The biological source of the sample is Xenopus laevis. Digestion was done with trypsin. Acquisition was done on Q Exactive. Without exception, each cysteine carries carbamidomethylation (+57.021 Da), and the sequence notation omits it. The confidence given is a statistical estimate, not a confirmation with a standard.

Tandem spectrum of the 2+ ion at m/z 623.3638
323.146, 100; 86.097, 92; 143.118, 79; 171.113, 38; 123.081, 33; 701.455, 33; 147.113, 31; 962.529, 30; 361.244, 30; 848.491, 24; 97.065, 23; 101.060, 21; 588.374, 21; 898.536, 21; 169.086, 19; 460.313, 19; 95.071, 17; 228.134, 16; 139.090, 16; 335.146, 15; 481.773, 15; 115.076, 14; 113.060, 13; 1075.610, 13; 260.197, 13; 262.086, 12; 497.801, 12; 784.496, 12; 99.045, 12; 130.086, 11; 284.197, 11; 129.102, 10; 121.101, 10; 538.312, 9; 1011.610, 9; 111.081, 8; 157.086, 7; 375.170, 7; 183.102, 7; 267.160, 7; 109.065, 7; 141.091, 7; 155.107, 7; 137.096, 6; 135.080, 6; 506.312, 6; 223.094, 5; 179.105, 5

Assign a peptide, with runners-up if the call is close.
GILNM[+15.9949]LQVTIK
Est. probability: 0.99

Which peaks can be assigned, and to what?
86.097  imm. L/I
143.118  a2
171.113  b2
701.455  y6
147.113  y1
962.529  y8
361.244  y3
848.491  y7
588.374  y5
898.536  y8-CH4SO
460.313  y4
228.134  int LN
481.773  y8^2+
1075.610  y9
260.197  y2
262.086  int NM[+15.9949]
784.496  y7-CH4SO
130.086  y1-NH3
284.197  b3
129.102  y1-H2O
538.312  y9^2+
375.170  int LNM[+15.9949]
506.312  y9-CH4SO^2+

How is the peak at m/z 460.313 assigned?
The signal at m/z 460.313 corresponds to y4, namely the last 4 residues (VTIK), charge 1+.